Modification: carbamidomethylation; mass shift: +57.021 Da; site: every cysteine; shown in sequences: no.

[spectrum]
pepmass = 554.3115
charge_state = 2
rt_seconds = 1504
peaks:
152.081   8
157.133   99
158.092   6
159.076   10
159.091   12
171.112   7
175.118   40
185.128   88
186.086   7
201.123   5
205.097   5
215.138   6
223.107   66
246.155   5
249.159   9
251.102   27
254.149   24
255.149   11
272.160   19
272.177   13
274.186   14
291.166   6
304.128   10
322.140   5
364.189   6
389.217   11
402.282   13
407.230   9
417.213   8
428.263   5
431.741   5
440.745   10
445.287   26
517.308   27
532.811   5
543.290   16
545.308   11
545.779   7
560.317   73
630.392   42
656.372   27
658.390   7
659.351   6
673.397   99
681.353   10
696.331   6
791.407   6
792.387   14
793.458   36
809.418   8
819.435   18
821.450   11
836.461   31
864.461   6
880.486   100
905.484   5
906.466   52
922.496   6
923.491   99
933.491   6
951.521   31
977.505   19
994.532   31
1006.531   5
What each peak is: a2 at 157.133, b2 at 185.128, b3-H2O at 254.149, b3 at 272.160, y3-H2O at 389.217, y3 at 407.230, precursor-H2O²⁺ at 545.308, y7-NH3 at 819.435, y7 at 836.461, b8 at 864.461, y8-H2O at 905.484, y8-NH3 at 906.466, y8 at 923.491, y9-NH3 at 977.505, y9 at 994.532
Candidates, best first:
- IASTTARYPK (85%)
- other (15%)
Modified residues: none; Formula: C49H82N14O15; Explained intensity: 37%; Cleavages seen: 5 of 9; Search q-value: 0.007; Source protein: Uncharacterized protein LOC107827053 isoform X1 (LOC107827053, A0AC58RZ23); Protein positions: 864-873; Order not fixed by the main ion series: T4-R7, P9-K10

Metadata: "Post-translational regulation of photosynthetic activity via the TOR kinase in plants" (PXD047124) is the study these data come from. Origin (species): Nicotiana benthamiana. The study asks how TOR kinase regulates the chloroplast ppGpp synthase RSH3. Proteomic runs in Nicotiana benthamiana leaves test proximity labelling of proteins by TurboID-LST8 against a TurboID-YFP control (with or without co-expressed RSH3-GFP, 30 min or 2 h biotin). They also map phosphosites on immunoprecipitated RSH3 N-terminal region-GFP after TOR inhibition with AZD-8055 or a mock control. Sample conditions: material: leaf; treatment: biotin labelling; time: 30 min; extract: streptavidin enrichment of biotinylated proteins. The peptides result from digestion with trypsin. Tandem mass spectra were obtained on Q Exactive by means of HCD fragmentation.